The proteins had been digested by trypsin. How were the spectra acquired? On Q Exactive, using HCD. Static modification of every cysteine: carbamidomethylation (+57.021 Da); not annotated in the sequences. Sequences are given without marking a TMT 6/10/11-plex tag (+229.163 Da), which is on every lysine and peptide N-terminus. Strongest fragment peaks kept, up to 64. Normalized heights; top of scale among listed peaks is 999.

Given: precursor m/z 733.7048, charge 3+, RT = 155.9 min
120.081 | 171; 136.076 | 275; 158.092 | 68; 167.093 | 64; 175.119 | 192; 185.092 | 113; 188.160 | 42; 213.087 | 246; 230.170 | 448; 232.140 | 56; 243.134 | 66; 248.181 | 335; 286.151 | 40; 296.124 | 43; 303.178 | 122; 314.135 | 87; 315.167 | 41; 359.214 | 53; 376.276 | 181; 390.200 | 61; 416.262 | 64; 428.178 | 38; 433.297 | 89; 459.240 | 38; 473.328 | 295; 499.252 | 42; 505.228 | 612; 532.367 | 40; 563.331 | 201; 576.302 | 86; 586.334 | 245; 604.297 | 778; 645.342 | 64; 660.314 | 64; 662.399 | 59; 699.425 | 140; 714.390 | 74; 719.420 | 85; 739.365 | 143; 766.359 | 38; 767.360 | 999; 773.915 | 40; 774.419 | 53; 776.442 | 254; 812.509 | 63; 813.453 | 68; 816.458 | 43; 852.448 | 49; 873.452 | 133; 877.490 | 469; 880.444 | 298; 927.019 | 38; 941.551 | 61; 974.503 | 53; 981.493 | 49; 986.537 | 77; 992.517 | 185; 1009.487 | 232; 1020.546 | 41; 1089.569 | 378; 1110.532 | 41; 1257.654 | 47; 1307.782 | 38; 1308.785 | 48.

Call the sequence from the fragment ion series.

The precursor ion at m/z 733.7048 carries charge 3+, so its neutral mass is 2198.093 Da.

y series, C-terminal residue first, counted from water plus a proton (19.018):
y1 175.119: +156.101 = R
y2 232.140: +57.021 = G
y3 303.178: +71.038 = A
y4 416.262: +113.084 = L/I
y5 563.331: +147.069 = F
y6 662.399: +99.068 = V
y7 719.420: +57.021 = G
y8 776.442: +57.022 = G
y9 877.490: +101.048 = T
y10 992.517: +115.027 = D
y11 1089.569: +97.052 = P
Mass difference, last y ion to MH+: 1109.53 = a gap of unknown composition

b series (read from the N-terminus; start 1.007, a proton):
b1 390.200: +389.193 = C(+57.02) with the terminal +229.16
b2 505.228: +115.028 = D
b3 604.297: +99.069 = V
b4 767.360: +163.063 = Y
b5 880.444: +113.084 = L/I
b6 1009.487: +129.043 = E
b7 1110.532: +101.045 = T

Peptide match CDVYIETPDTGGVFIAGR; calc. mass 2198.088 Da. The masses do not tell L from I, so that choice is not read from the ladders.

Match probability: 0.99
Peak labels: 767.360 b4, 604.297 b3, 505.228 b2, 877.490 y9, 230.170 whole tag, 1089.569 y11, 880.444 b5, 136.076 immonium Y, 776.442 y8, 213.087 int. PD, 1009.487 b6, 563.331 y5, 175.119 y1, 992.517 y10, 120.081 immonium F, 739.365 a4, 303.178 y3, 185.092 int. PD-CO, 314.135 int. TPD, 576.302 a3, 719.420 y7, 158.092 y1-NH3, 243.134 int. IE, 416.262 y4, 390.200 b1, 662.399 y6, 232.140 y2, 974.503 y10-H2O, 981.493 a6, 852.448 a5, 296.124 int. TPD-H2O, 315.167 int. TGGV, 1110.532 b7, 286.151 y3-NH3, 428.178 int. PDTGG